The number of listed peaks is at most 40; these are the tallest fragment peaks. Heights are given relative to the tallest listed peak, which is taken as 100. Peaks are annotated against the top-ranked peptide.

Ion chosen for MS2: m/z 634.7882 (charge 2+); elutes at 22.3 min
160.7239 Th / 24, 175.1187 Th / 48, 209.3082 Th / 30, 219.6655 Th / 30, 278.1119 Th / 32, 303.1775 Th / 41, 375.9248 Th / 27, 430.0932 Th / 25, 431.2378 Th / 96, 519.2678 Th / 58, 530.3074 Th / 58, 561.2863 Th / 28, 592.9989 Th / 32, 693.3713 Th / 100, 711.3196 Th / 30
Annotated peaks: 175.1187 y1 +R; 303.1775 y2 +Q; 431.2378 y3 +Q; 530.3074 y4 +V; 693.3713 y5 +Y
Best hit: AENNM(+15.99)YVQQR
Confidence: 99%
PTMs: oxidation on M5
Molecular formula: C51H81N17O19S
Monoisotopic mass: 1267.5615 Da
Explained intensity: 52%
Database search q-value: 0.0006
From protein: Coiled-coil domain-containing protein 80 (Ccdc80, Q8R2G6)
Species: Mus musculus

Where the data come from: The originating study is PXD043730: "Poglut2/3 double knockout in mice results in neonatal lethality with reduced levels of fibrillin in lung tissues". Sample organism: Mus musculus. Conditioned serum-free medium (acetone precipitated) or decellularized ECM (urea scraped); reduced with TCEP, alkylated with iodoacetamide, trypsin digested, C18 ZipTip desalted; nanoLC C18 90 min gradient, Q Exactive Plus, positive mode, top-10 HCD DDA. Peptides were generated by digestion with trypsin. Ion dissociation was performed by HCD.